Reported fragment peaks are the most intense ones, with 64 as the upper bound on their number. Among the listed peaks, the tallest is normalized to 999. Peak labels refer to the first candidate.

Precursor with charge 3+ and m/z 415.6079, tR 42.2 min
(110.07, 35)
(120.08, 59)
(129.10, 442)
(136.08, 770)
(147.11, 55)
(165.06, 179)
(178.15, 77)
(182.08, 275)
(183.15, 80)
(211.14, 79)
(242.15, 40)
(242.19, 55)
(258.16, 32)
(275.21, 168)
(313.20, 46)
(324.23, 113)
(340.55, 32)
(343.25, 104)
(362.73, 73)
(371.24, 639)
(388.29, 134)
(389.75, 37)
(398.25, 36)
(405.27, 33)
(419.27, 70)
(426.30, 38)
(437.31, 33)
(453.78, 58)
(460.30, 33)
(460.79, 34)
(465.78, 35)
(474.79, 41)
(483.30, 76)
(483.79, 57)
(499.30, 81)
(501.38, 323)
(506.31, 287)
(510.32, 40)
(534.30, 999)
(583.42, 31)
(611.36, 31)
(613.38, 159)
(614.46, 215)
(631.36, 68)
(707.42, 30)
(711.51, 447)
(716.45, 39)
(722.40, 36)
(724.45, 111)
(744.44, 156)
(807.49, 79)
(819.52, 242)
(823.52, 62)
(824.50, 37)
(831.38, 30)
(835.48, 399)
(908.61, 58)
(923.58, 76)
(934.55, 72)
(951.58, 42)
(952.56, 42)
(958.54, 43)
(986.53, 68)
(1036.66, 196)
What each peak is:
147.11  y1 +K
275.21  y2 +K
388.29  y3 +I
501.38  y4 +L
614.46  y5 +L
711.51  y6 +P
258.16  b2 +RT
371.24  b3 +L
534.30  b4 +Y
631.36  b5 +P
744.44  b6 +L
129.10  y1-H2O
343.25  a3
506.31  a4
716.45  a6
183.15  int(PL-CO)
211.14  int(PL)
242.19  int(IK)
324.23  int(PLL)
437.31  int(PLLI)
136.08  Imm-Y
ID: RTLYPLLIKK
How sure: 0.99
Formula: C60H105N15O13
Bond coverage: 8 of 9
Precursor neutral mass: 1243.802 Da
Residues the ladder does not order: R1-T2

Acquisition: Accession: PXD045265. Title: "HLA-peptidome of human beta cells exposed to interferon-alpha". The sample comes from Homo sapiens. Sample conditions: strain: ECN90 beta-cell line; material: pancreatic beta cells; treatment: interferon-alpha; fraction: even HPLC fractions pool. Take into account that no protease digestion was applied to these peptides. Acquisition was done on Q Exactive HF.